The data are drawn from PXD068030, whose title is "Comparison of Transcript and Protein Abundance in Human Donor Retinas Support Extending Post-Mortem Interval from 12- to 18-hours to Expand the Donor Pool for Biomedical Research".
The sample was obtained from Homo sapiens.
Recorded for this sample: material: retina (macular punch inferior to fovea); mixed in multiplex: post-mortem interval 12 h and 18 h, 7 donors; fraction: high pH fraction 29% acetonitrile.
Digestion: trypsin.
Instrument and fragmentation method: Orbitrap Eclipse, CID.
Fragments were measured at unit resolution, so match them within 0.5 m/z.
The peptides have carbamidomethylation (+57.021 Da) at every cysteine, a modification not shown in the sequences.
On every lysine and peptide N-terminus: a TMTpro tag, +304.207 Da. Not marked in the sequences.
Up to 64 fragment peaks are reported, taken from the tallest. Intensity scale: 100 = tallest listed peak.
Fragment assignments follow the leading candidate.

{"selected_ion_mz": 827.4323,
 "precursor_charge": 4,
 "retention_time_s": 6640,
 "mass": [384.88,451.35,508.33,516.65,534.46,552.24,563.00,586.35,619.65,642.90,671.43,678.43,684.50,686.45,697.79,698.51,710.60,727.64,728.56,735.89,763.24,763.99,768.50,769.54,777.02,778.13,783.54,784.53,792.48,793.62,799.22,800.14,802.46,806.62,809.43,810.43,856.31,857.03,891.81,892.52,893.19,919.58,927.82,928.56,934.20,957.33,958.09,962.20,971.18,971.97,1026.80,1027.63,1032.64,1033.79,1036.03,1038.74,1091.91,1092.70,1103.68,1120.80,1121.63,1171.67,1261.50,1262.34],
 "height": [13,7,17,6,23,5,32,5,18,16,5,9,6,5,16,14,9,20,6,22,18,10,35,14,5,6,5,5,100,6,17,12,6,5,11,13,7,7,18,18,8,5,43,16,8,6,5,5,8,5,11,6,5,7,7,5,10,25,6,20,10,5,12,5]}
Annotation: 451.35 (y1 +K), 508.33 (y2 +G), 671.43 (y3 +Y), 768.50 (y4 +P), 384.88 (y4++), 534.46 (y7++ +PTT), 563.00 (y8++ +G), 619.65 (y9++ +L), 727.64 (y11++ +SE), 957.33 (y16++), 1038.74 (y17++ +Y), 919.58 (b6), 1032.64 (b7 +L), 1103.68 (b8 +A), 927.82 (b15++), 971.18 (b16++ +S), 1091.91 (b18++ +EL), 1120.80 (b19++ +G), 1026.80 (b17-H2O++), 891.81 (y15++ or b14++), 769.54 (y4 iso1)
Match: VTN(deam)GELLAQYMADAASELGPTTPYGK
Conf.: very likely
Molecular formula: C134[13C]14H234N30[15N]4O48S; Calculated mass: 3305.6987 Da; Intensity explained: 40%; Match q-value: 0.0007; Observed mass: 3305.700 Da; Order not fixed by the main ion series: V1-L6, M11-A15, P20-T22